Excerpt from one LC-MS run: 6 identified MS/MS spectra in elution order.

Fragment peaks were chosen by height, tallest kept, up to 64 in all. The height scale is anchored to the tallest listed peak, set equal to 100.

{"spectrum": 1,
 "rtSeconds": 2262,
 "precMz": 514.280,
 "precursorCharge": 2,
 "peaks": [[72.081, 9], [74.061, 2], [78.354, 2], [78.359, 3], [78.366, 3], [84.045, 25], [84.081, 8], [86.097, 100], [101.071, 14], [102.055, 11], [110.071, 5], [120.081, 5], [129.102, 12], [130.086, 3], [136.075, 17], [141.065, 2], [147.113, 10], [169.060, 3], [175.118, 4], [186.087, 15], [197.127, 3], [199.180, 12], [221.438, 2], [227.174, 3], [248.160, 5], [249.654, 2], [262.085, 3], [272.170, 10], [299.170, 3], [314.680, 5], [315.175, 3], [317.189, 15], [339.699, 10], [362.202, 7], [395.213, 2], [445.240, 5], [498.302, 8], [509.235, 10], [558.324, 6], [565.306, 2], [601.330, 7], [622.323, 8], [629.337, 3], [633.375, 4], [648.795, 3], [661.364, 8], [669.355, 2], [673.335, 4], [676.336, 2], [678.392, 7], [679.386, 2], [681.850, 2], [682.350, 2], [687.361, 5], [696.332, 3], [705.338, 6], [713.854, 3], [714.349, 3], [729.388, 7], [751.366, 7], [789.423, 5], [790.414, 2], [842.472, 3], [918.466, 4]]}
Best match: ANIQSLEPR (99%)
Cleavages seen: 5 of 8
Source protein: NHS-like protein 1 (NHSL1, Q5SYE7)
Residues: 336-344
Organism: Homo sapiens
Ions assigned:
86.097  imm(L/I)
84.045  imm(E-H2O)
186.087  b2
101.071  imm(Q)
102.055  imm(E)
272.170  y2
601.330  y5
729.388  y6
175.118  y1
169.060  b2-NH3
299.170  b3
842.472  y7

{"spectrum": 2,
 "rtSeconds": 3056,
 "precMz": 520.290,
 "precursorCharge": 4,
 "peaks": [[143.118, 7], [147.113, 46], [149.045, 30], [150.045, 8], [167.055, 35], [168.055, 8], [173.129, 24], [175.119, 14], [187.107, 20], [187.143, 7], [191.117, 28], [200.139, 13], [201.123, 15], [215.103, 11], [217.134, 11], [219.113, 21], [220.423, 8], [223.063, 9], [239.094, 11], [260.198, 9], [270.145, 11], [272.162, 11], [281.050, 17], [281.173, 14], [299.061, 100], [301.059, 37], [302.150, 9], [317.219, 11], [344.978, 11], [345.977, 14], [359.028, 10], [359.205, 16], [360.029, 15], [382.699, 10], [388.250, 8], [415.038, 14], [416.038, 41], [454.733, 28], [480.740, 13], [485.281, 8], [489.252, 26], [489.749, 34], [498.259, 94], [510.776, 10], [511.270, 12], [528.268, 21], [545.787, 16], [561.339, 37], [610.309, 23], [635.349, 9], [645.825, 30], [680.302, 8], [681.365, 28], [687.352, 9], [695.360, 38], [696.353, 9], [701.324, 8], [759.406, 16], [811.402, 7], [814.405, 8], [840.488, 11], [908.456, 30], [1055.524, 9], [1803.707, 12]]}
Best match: FRDSILRSDEAVKPFGLK (90%)
Cleavages seen: 8 of 17
Source protein: Fatty acid synthase (FASN, P49327)
Residues: 516-533
Organism: Homo sapiens
Ions assigned:
147.113  y1
695.360  b12++
561.339  y5
645.825  b11++
610.309  b10++
759.406  b13++
545.787  b9++
281.173  y5++
317.219  y3
260.198  y2
Further peaks fit a co-eluting peptide: FASTVFPSDHIPSR (3+, m/z 520.93): y1 175.119, b2 219.113, y3 359.205, y7 811.402, y8 908.456, y9 1055.524

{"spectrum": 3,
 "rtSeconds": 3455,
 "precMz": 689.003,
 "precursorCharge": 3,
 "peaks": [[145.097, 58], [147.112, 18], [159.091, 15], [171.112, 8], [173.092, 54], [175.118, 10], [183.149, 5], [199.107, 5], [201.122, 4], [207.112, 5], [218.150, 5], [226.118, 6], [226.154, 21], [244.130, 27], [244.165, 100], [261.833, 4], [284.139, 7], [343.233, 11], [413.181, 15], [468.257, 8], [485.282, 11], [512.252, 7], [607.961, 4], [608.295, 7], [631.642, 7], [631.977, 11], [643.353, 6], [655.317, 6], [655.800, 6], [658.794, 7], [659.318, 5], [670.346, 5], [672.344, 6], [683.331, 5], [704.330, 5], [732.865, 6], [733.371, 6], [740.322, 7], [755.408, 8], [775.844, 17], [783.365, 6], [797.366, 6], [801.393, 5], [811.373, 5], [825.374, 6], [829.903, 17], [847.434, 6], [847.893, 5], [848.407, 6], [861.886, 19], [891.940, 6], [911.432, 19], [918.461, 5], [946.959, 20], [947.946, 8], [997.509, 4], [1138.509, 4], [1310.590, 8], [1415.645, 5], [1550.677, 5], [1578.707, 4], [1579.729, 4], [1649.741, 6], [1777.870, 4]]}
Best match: TAAYGHFGRDSFPWEVPK (99%)
Cleavages seen: 12 of 17
Source protein: S-adenosylmethionine synthase isoform type-2 (MAT2A, P31153)
Residues: 374-391
Organism: Homo sapiens
Ions assigned:
244.165  y2
145.097  a2
173.092  b2
244.130  b3
226.154  y2-H2O
946.959  y16++
911.432  b16++
861.886  b15++
147.112  y1
829.903  y14++
159.091  imm(W)
413.181  int PWE
631.977  y16+++ isotope
343.233  y3
755.408  y6
1310.590  b12
284.139  int PW
608.295  y15+++ isotope
512.252  int PWEV
631.642  y16+++
797.366  b14++
655.800  b12++
733.371  y12++ isotope
732.865  y12++
655.317  y17+++
226.118  b3-H2O
801.393  y13++
704.330  b13++
683.331  p-NH3+++
607.961  y15+++

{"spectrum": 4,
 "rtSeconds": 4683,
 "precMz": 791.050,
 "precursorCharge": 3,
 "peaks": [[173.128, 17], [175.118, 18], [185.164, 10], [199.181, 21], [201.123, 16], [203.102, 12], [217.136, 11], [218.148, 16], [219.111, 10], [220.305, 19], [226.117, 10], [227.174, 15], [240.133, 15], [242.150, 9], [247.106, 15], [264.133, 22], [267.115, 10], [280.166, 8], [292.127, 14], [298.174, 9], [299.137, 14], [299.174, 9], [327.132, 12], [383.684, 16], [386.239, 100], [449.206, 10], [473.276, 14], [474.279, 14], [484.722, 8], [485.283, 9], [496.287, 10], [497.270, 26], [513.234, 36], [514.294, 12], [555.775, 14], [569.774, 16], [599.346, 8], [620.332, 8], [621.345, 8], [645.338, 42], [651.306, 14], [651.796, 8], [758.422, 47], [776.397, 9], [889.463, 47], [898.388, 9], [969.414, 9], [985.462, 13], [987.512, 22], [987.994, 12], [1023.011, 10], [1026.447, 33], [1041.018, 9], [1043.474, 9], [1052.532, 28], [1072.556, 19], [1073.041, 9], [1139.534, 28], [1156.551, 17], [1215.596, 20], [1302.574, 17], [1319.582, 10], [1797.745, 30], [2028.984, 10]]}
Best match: QYVGAAHGMAGIYYMLMQPAAK (90%)
Cleavages seen: 10 of 21
Source protein: LanC-like protein 2 (LANCL2, Q9NS86)
Residues: 258-279
Organism: Homo sapiens
Ions assigned:
386.239  y4
889.463  y8
758.422  y7
645.338  y6
513.234  b11-H2O++
1026.447  b11-NH3
1052.532  y9
1139.534  b12-NH3
497.270  y5-NH3
264.133  a2
1215.596  y10
1156.551  b12
1302.574  b13-NH3
383.684  b8-H2O++
569.774  b12-H2O++
201.123  y2-NH3
218.148  y2
240.133  int PAA
292.127  b2
651.306  b13-H2O++
299.137  int YY-CO
514.294  y5
327.132  int YY
226.117  int QP
449.206  b9-H2O++
898.388  b9-NH3
1043.474  b11
242.150  int AGI
969.414  b10-NH3
651.796  b13-NH3++
484.722  b10-H2O++

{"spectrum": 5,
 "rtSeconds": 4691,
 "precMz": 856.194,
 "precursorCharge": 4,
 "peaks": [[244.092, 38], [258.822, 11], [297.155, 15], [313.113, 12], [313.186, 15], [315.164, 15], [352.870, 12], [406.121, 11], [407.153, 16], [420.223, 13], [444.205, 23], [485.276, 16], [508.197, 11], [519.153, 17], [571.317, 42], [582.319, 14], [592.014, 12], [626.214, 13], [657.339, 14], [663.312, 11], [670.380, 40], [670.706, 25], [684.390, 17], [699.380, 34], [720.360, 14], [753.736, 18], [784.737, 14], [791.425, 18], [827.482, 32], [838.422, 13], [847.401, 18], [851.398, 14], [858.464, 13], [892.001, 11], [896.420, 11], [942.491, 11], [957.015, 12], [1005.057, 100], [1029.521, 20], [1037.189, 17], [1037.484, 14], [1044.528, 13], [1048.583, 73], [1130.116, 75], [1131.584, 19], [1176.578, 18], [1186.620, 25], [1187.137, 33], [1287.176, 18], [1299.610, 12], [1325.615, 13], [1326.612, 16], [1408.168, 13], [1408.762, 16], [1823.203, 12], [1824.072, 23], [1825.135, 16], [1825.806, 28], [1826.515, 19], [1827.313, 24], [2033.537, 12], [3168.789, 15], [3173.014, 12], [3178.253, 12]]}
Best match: VTNEYNESLLYSPEEPKILFSIREPIANR (90%)
Cleavages seen: 9 of 28
Source protein: NAD kinase 2, mitochondrial (NADK2, Q4G0N4)
Residues: 356-384
Organism: Homo sapiens
Ions assigned:
1005.057  y17++
1130.116  y19++
1048.583  y18++
670.380  y17+++
699.380  y6
827.482  y14++
444.205  b4
791.425  y20+++
753.736  y19+++
407.153  int NEY
1326.612  b11
297.155  b3-H2O
315.164  b3
892.001  y15++
508.197  int TNEY

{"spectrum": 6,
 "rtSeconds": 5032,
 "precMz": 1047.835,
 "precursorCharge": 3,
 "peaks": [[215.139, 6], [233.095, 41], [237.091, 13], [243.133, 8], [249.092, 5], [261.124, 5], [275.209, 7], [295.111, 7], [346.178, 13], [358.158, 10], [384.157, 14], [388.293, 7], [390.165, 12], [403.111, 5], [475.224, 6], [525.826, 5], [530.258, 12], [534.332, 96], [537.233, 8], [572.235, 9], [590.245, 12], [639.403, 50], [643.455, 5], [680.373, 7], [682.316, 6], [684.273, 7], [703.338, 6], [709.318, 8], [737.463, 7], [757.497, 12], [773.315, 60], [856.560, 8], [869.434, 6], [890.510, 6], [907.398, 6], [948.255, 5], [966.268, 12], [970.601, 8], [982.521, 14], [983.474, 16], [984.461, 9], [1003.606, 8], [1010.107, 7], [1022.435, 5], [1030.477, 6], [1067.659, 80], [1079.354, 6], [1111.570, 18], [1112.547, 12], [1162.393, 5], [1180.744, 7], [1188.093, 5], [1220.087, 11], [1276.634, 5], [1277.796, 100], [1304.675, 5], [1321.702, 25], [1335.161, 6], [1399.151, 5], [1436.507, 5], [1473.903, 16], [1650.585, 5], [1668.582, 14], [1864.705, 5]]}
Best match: TMLEDLGM(ox)DDEGDDDPVPLPNVNAAILKK (99%)
Cleavages seen: 17 of 28
Source protein: S-phase kinase-associated protein 1 (SKP1, P63208)
Residues: 29-57
Organism: Homo sapiens
Ions assigned:
1277.796  y12
534.332  y10++
1067.659  y10
639.403  y12++
233.095  b2
1473.903  y14
1668.582  b15
346.178  b3
757.497  y7
590.245  b5
1220.087  y23++
358.158  int LED
572.235  b5-H2O
970.601  y9
243.133  int LE
856.560  y8
388.293  y3
275.209  y2
1180.744  y11
737.463  y14++
907.398  b8
703.338  b6
475.224  b4
215.139  int LE-CO
1650.585  b15-H2O
403.111  int GDDD
1022.435  b9
1188.093  y23-CH4SO++
1276.634  y24++
643.455  y6
1864.705  b17
525.826  y10-NH3++
Further peaks fit a co-eluting peptide: TNGKEPELLEPIPYEFM(ox)A (2+, m/z 1047.51): y2 237.091, y3 384.157, b5 530.258, y6 773.315, b8 869.434, b9 982.521, b10 1111.570, b12 1321.702

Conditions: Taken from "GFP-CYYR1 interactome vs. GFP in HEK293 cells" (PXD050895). The biological source of the sample is Homo sapiens. The sample: strain: HEK293; material: cell lysate; extract: GFP-Trap affinity pull-down. Digestion was done with trypsin. Which instrument and fragmentation? Q Exactive HF-X and HCD.